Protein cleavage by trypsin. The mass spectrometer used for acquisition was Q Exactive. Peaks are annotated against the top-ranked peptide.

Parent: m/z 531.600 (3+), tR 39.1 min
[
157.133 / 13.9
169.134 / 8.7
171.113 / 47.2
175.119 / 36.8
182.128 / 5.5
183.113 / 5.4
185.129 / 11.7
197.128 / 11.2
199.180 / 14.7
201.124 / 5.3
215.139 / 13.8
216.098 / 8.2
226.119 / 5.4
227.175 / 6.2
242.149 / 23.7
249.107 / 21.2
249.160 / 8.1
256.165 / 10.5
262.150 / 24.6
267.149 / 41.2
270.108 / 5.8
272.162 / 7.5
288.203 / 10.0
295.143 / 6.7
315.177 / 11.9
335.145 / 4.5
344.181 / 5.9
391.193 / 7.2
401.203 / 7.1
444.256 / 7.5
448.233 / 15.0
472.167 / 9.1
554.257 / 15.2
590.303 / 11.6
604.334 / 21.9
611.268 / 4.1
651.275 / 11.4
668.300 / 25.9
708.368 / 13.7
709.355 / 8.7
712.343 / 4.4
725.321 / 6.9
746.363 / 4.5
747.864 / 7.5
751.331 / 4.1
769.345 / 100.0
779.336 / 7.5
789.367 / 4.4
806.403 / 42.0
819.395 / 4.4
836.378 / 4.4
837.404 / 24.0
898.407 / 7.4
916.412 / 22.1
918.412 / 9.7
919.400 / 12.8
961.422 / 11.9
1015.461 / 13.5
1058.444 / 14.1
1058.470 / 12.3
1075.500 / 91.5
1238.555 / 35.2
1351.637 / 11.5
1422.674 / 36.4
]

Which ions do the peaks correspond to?
b2 (171.113) | y1 (175.119) | b3 (242.149) | int(AAL) (256.165) | int(PGD) (270.108) | y2 (335.145) | y3 (448.233) | int(PGDSD) (472.167) | y4 (604.334) | y10-NH3(2+) (611.268) | y6-NH3 (789.367) | y8-NH3 (961.422) | y9-NH3 (1058.470) | y9 (1075.500) | y10 (1238.555) | y11 (1351.637) | y12 (1422.674)

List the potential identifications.
1. VAALYPGDSDRLC[Carbamidomethyl]R - high
Looks chimeric with: FFTNYESR, 2+, precursor 532.25. Ions: y2 (262.150) | b2 (295.143) | y3 (391.193) | y4 (554.257) | y5 (668.300) | y6 (769.345) | y7 (916.412)